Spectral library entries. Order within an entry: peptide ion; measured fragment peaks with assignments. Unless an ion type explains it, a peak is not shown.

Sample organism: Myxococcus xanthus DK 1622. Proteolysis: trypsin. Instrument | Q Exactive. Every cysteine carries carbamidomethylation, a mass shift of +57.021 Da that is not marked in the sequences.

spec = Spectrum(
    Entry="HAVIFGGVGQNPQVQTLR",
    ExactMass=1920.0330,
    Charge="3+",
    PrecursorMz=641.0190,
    peak_list=[(175.119,23,"y1"),(181.109,7,"a2"),(186.087,15,"internal GQ"),(209.103,28,"b2"),(212.103,12,"internal NP"),(226.118,17,"internal PQ"),(290.162,10,"b3-H2O"),(300.130,6,"internal GQN"),(308.172,18,"b3"),(313.177,8,"b6^2"),(325.188,11,"internal PQV"),(389.251,12,"y3"),(412.735,7,"y7-NH3^2"),(517.310,21,"y4"),(568.328,9,"b5"),(616.378,32,"y5"),(625.346,7,"b6"),(682.367,54,"b7"),(744.436,15,"y6"),(753.445,8,"a8"),(781.435,23,"b8"),(838.456,10,"b9"),(841.490,100,"y7"),(955.532,24,"y8"),(966.509,18,"b10"),(1080.557,10,"b11")]
)
Confidence in the match: firm

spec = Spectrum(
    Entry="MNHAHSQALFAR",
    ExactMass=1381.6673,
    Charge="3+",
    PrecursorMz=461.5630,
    peak_list=[(101.071,24,"immonium Q"),(104.053,100,"immonium M"),(110.072,90,"immonium H"),(120.081,28,"immonium F"),(175.119,71,"y1"),(181.108,16,"internal HA-CO"),(209.103,50,"internal HA"),(229.064,14,"b2-NH3"),(229.129,17,"y2-NH3"),(246.156,52,"y2"),(252.110,32,"internal NH"),(296.127,13,"b5^2"),(323.146,16,"internal NHA"),(393.224,70,"y3"),(403.671,16,"b7^2"),(465.247,12,"y8^2"),(506.309,51,"y4"),(577.346,85,"y5"),(688.377,22,"y6-NH3"),(705.408,21,"y6"),(792.437,43,"y7"),(929.496,32,"y8"),(1000.534,16,"y9")]
)
Confidence in the match: firm

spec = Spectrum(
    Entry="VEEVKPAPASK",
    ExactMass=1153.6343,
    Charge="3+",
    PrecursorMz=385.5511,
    peak_list=[(84.045,12,"immonium E-H2O"),(84.082,47,"immonium K-NH3"),(102.055,16,"immonium E"),(129.102,100,"y1-H2O"),(130.086,14,"y1-NH3"),(147.113,17,"y1"),(201.124,37,"a2"),(216.134,6,"y2-H2O"),(229.117,15,"b2"),(234.144,17,"y2"),(256.129,6,"internal PAS"),(358.161,7,"b3"),(402.235,32,"y4"),(454.763,6,"y9-H2O^2"),(473.271,6,"y5"),(519.285,9,"y10-H2O^2"),(528.289,9,"y10^2"),(570.324,41,"y6"),(698.417,7,"y7")]
)
Confidence in the match: firm

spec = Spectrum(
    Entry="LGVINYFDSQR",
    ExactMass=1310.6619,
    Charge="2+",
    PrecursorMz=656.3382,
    peak_list=[(120.081,10,"immonium F"),(129.102,16,"internal GV-CO"),(136.076,8,"immonium Y"),(143.118,6,"a2"),(157.097,4,"internal GV"),(171.113,31,"b2"),(175.119,23,"y1"),(185.165,18,"internal VI-CO"),(200.139,4,"internal IN-CO"),(213.160,6,"internal VI"),(228.134,19,"internal IN"),(242.186,7,"a3"),(250.119,5,"internal NY-CO"),(270.181,71,"b3"),(278.114,4,"internal NY"),(303.178,4,"y2"),(384.225,5,"internal GVIN"),(390.209,44,"y3"),(480.282,7,"b5-NH3"),(505.236,21,"y4"),(652.305,57,"y5"),(815.367,48,"y6"),(912.384,12,"y7-NH3"),(929.411,100,"y7"),(1025.462,4,"y8-NH3"),(1042.495,45,"y8"),(1141.560,5,"y9"),(1198.586,12,"y10")]
)
Confidence in the match: firm

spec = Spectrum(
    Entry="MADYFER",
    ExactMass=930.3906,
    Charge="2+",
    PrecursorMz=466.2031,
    peak_list=[(84.045,22,"immonium E-H2O"),(102.055,13,"immonium E"),(104.053,100,"immonium M"),(112.087,10,"immonium R-NH3"),(120.081,44,"immonium F"),(136.076,38,"immonium Y"),(158.092,12,"y1-NH3"),(175.090,49,"a2"),(175.119,81,"y1"),(203.085,24,"b2"),(614.295,26,"y4"),(729.321,32,"y5"),(800.356,27,"y6")]
)
Confidence in the match: firm